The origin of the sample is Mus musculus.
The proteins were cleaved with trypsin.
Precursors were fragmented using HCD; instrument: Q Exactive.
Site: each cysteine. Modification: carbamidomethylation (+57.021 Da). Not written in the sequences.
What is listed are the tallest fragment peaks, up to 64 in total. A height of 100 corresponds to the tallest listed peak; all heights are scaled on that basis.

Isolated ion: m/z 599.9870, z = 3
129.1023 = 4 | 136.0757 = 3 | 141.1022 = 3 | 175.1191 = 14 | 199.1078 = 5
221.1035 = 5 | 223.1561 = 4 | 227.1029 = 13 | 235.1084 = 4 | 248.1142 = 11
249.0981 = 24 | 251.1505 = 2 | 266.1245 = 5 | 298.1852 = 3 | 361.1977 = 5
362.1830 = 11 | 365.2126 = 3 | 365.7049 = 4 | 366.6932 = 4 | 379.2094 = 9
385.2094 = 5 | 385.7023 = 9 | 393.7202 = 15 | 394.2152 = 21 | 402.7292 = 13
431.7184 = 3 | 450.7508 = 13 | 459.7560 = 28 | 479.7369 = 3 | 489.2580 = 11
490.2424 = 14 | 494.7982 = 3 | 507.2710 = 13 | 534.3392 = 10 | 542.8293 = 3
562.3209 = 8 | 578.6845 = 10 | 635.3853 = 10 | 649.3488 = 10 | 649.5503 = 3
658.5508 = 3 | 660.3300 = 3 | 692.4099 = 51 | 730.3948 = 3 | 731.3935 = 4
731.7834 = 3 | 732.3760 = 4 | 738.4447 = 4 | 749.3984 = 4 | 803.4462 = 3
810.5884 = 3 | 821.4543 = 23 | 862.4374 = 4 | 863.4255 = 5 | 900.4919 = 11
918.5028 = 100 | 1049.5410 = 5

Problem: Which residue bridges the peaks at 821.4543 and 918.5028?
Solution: For a gap of 97.0485, the match is proline (P), with residue mass 97.0528.

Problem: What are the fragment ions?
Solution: 175.1191: y1 +R; 534.3392: y4 +FLV; 635.3853: y5 +T; 692.4099: y6 +G; 821.4543: y7 +E; 918.5028: y8 +P; 459.7560: y8++; 1049.5410: y9 +M; 266.1245: b2 +QH; 379.2094: b3 +L; 507.2710: b4 +Q; 749.3984: b5 +K[+114.0429]; 489.2580: b7++ +MP; 803.4462: y7-H2O; 900.4919: y8-H2O; 450.7508: y8-H2O++; 248.1142: b2-H2O; 249.0981: b2-NH3; 361.1977: b3-H2O; 362.1830: b3-NH3; 490.2424: b4-NH3; 731.3935: b5-H2O; 732.3760: b5-NH3; 366.6932: b5-NH3++; 862.4374: b6-H2O; 863.4255: b6-NH3; 431.7184: b6-H2O++; 199.1078: internal-PE-CO; 223.1561: internal-HL-CO; 227.1029: internal-PE; 251.1505: internal-HL

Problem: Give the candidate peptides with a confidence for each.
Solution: QHLQK[+114.0429]MPEGTFLVR
Estimated confidence: 99%
Alternative assignments: none

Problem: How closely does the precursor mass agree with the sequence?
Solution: The mass error is +2.0 ppm, as the calculated m/z is 599.9858.